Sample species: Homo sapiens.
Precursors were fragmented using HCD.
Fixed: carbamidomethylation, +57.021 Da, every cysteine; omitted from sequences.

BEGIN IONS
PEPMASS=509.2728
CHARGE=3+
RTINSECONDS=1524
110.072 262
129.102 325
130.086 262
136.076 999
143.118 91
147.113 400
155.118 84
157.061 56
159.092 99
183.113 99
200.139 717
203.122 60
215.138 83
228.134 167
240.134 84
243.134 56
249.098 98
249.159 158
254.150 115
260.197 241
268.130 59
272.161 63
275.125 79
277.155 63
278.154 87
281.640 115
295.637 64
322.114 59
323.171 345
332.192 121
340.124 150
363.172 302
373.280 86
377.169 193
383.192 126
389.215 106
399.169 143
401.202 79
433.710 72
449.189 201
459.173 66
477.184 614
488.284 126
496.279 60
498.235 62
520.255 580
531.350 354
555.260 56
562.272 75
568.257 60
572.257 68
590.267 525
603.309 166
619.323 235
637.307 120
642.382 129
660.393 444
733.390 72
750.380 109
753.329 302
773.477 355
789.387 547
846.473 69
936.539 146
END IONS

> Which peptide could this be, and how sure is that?
SDHHIYLEGTLLK (99%)

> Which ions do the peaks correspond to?
147.11 y1+; 260.20 y2+; 373.28 y3+; 531.35 y5+; 660.39 y6+; 773.48 y7+; 936.54 y8+; 340.12 b3+; 477.18 b4+; 590.27 b5+; 295.64 b5++; 753.33 b6+; 377.17 b6++; 433.71 b7++; 498.24 b8++; 129.10 y1-H2O+; 130.09 y1-NH3+; 642.38 y6-H2O+; 322.11 b3-H2O+; 459.17 b4-H2O+; 572.26 b5-H2O+; 568.26 b10-H2O++; 449.19 a4+; 562.27 a5+; 215.14 internal TL; 243.13 internal LE; 249.16 internal IY-CO; 254.15 internal GTL-H2O; 272.16 internal GTL; 275.13 internal HH; 277.16 internal IY; 401.20 internal LEGT; 110.07 imm H; 136.08 imm Y

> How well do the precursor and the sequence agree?
m/z (calc) = 509.2718; error = +1.9 ppm.

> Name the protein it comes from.
Fructose-bisphosphate aldolase A (ALDOA, P04075), residues 218 to 230.